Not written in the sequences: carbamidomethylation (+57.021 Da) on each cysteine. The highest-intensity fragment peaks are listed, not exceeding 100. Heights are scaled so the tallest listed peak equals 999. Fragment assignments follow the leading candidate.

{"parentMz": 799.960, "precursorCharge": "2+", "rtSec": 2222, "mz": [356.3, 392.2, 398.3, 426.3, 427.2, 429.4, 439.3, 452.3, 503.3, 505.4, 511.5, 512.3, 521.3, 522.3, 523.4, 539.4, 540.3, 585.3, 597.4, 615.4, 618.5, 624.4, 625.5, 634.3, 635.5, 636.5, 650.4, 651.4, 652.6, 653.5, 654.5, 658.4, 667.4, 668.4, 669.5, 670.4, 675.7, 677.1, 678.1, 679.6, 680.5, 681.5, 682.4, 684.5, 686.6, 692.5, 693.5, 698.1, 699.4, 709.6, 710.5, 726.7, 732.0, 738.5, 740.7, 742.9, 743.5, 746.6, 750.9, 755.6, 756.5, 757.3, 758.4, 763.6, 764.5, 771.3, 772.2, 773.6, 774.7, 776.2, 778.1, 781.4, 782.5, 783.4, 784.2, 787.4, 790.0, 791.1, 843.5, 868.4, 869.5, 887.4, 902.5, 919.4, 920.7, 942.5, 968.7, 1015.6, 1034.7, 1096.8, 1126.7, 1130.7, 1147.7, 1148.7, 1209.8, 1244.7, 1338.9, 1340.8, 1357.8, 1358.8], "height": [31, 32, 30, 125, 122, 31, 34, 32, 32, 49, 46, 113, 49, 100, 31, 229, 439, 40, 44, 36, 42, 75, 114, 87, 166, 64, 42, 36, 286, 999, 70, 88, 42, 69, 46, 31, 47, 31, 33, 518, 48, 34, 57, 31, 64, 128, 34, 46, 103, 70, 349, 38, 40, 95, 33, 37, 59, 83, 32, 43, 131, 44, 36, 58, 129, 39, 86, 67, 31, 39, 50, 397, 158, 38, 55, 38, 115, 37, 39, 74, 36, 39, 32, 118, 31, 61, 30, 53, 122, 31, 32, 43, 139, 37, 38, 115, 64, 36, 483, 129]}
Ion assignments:
- 503.3: y4+
- 699.4: y6+
- 756.5: y7+
- 919.4: y8+
- 1034.7: y9+
- 1147.7: y10+
- 1357.8: y12+
- 679.6: y12++
- 843.5: b7+
- 1096.8: b10+
- 1209.8: b11+
- 1338.9: b12+
- 585.3: y5-NH3+
- 682.4: y6-NH3+
- 738.5: y7-H2O+
- 902.5: y8-NH3+
- 1340.8: y12-NH3+
- 652.6: a6+
- 757.3: y7+ isotope
- 1148.7: y10+ isotope
- 1358.8: y12+ isotope
Shortlist:
- IKPILDYGPVIENK [99%]
Modified residues: none
Formula: C75H123N17O21
Monoisotopic mass: 1597.9079 Da
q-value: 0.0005
From protein: Penicillin-binding protein 1A/1B (ponA, P39793)
Location: 392-405
Observed mass: 1597.905 Da
Cleavage: one end was not made by the enzyme
Residues the ladder does not order: I1-K2, P3-I4, P9-V10, N13-K14

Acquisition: The biological material was derived from Bacillus subtilis subsp. subtilis str. 168. Cells sonicated; optional small-protein enrichment on 8.5 nm pore styrene-divinylbenzene resin; TCEP/iodoacetamide; digestion with trypsin, Lys-C or Arg-C (RapiGest in main experiment); C18 tips; nanoLC C18 20 cm; top20 CID on Orbitrap Elite or top10 HCD on Q Exactive. Digestion: trypsin. MS2 fragmentation method: CID. MS2 resolution: low (0.5 m/z tolerance).